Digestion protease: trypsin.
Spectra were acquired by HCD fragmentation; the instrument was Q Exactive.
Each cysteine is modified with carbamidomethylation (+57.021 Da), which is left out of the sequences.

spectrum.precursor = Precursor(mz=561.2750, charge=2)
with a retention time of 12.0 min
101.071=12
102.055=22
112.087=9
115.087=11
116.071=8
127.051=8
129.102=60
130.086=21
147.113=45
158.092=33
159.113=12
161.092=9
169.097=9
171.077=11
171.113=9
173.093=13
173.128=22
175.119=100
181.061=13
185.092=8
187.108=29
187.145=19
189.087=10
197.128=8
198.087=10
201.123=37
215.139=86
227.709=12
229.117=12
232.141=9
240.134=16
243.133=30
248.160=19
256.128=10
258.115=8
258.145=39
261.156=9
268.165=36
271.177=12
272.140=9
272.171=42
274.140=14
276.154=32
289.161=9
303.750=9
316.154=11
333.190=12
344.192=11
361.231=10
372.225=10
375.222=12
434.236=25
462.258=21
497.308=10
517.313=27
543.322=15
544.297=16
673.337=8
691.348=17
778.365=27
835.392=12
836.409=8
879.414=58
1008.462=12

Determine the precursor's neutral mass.
1120.535 Da; that is (m/z − 1.00728) times 2.

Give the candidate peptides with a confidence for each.
LETSEQTTGR
Confidence in the match: secure
Lower-ranked matches: n/a

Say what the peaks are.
{"101.071": "Q immonium", "102.055": "E immonium", "112.087": "R-NH3 immonium", "158.092": "y1-NH3", "175.119": "y1", "215.139": "a2", "232.141": "y2", "243.133": "b2", "333.190": "y3", "434.236": "y4", "673.337": "y6-H2O", "691.348": "y6", "778.365": "y7", "879.414": "y8", "1008.462": "y9"}